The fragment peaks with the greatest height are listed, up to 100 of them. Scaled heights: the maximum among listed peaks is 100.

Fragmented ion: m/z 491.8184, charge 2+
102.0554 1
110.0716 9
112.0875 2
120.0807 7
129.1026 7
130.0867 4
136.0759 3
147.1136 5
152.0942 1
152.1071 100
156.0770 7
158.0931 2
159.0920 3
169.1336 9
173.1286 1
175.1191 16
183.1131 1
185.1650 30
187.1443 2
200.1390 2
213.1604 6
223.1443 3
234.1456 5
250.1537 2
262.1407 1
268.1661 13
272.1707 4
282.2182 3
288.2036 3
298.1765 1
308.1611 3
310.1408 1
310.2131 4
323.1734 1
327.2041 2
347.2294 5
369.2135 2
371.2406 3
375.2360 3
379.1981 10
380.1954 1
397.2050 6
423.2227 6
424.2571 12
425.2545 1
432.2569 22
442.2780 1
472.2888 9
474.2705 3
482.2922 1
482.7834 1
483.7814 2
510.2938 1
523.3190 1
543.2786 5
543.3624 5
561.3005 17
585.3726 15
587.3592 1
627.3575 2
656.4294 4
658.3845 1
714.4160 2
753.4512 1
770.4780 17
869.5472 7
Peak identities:
ion	m/z
a2	185.1650
y6	770.4780
y7	869.5472
y1-H2O	129.1026
b2	213.1604
y3	347.2294
y2	234.1456
y1	147.1136
y1-NH3	130.0867
y5	656.4294
b3	327.2041
y6-NH3	753.4512
Best match: IVNLK[+68.0262]LSK - secure, 99%
Mass error: -0.0 ppm
Explained intensity: 21%
Precursor neutral mass: 981.622 Da
Order not shown by the fragments: L4-K5

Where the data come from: Organism: Escherichia coli. Proteins were digested with trypsin. Mass spectrometer: Q Exactive. Fragmentation method: HCD.